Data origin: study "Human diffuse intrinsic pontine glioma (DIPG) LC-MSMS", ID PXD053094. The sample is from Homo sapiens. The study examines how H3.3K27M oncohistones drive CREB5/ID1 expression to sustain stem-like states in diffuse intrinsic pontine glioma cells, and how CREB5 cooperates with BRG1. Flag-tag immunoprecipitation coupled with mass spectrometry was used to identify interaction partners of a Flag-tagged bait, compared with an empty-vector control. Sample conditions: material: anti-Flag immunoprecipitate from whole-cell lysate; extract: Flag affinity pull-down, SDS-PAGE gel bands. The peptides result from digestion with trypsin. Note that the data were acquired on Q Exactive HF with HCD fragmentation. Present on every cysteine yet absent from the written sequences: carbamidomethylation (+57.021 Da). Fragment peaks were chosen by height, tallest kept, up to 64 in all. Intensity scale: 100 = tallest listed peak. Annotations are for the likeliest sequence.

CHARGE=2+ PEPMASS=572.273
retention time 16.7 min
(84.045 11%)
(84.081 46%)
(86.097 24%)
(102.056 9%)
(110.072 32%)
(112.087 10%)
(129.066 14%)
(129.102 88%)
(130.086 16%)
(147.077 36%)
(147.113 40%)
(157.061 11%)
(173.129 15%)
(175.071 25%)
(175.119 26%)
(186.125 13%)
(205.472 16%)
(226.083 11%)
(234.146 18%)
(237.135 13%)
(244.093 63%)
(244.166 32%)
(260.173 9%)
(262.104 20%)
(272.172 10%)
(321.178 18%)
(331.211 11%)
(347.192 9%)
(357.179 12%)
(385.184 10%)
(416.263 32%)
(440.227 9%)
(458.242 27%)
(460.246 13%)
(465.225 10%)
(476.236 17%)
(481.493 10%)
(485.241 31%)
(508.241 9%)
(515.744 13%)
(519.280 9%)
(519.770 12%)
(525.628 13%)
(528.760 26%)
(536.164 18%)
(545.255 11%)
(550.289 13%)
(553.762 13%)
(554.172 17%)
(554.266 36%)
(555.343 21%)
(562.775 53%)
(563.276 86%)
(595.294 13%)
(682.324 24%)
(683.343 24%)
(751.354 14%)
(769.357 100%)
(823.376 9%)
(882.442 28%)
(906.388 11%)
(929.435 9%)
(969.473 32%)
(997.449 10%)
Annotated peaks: y(1) = 147.113 | y(2) = 234.146 | y(3) = 321.178 | y(4) = 458.242 | y(5) = 595.294 | y(6) = 682.324 | y(7) = 769.357 | y(7) 2+ = 385.184 | y(8) = 882.442 | y(9) = 969.473 | y(9) 2+ = 485.241 | y(10) 2+ = 528.760 | b(2) = 175.071 | b(3) = 262.104 | b(8) = 823.376 | b(10) = 997.449 | y(1)-H2O = 129.102 | y(1)-NH3 = 130.086 | y(4)-H2O = 440.227 | y(7)-H2O = 751.354 | y(9)-H2O 2+ = 476.236 | b(2)-H2O = 157.061 | b(3)-H2O = 244.093 | b(4)-H2O = 357.179 | a(2) = 147.077 | precursor-H2O 2+ = 563.276 | imm. K-NH3 = 84.081 | imm. L/I = 86.097 | imm. H = 110.072
Candidate: SSSLSSHHSSK
Conf.: 99%
PTMs: none
Theoretical neutral mass: 1142.5316 Da
Cleavages seen: 10 of 10
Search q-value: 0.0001
Neutral mass: 1142.531 Da
Stretches of unproven order: none